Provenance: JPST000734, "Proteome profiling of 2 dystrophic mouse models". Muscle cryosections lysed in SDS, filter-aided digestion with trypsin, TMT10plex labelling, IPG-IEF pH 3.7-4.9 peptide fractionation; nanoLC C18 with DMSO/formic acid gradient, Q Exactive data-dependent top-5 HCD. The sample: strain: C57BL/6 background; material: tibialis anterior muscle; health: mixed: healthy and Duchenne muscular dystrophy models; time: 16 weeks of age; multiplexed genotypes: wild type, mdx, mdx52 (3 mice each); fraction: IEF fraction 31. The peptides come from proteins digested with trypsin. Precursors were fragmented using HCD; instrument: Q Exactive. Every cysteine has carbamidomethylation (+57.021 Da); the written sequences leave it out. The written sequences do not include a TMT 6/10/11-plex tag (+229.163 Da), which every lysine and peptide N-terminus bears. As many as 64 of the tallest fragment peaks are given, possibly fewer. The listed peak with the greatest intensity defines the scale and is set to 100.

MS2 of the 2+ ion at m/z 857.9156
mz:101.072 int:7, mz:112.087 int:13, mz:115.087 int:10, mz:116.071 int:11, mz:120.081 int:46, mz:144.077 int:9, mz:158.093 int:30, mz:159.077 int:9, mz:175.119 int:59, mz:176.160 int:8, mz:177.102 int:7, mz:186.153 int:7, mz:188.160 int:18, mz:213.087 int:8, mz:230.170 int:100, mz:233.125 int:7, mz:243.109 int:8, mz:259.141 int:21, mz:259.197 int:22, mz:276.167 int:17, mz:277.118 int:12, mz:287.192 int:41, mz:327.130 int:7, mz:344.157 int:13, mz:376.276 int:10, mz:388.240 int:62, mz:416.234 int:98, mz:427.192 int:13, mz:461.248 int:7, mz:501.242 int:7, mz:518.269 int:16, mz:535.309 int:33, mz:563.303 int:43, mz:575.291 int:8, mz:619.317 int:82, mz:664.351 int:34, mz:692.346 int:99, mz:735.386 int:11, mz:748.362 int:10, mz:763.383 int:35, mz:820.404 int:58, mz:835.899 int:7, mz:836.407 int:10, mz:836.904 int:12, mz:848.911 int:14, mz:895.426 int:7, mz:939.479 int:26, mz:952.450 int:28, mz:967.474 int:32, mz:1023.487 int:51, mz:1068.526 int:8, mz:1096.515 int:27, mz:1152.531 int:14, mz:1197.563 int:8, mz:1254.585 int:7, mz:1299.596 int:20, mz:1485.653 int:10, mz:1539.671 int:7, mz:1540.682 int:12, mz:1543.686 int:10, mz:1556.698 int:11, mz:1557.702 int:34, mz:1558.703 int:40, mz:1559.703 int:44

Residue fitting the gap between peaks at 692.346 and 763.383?
The gap comes to 71.037. The residue that fits is alanine (A), residue mass 71.037.

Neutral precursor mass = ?
1713.817 Da, found by subtracting 1.00728 from the m/z and multiplying the difference by 2.

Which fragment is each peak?
101.072	Imm-Q
112.087	Imm-R-NH3
120.081	Imm-F
158.093	y1-NH3
159.077	int. TG
175.119	y1
230.170	tag ion
243.109	int. GGQ
259.141	y2-NH3
259.197	a1
276.167	y2
277.118	int. EF
287.192	b1
344.157	int. TGGQ
388.240	a2
416.234	b2
461.248	y4
501.242	y5-NH3
518.269	y5
535.309	a3
563.303	b3
619.317	y6
664.351	a4
692.346	b4
735.386	a5
748.362	y7
763.383	b5
820.404	b6
848.911	precursor-H2O++
895.426	y8
939.479	a7
952.450	y9
967.474	b7
1023.487	y10
1068.526	a8
1096.515	b8
1152.531	y11
1197.563	b9
1254.585	b10
1299.596	y12

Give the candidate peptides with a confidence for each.
GEFEAGFETGGQTR
Confidence in the match: 0.99

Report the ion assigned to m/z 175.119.
The peak at m/z 175.119 is assigned to y1, which represents the last residue (R), charge 1+.

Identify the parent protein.
HBS1-like protein (Hbs1l, Q69ZS7), residues 372 to 385.

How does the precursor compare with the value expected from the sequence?
Error in ppm: +0.3 (calculated m/z 857.9153).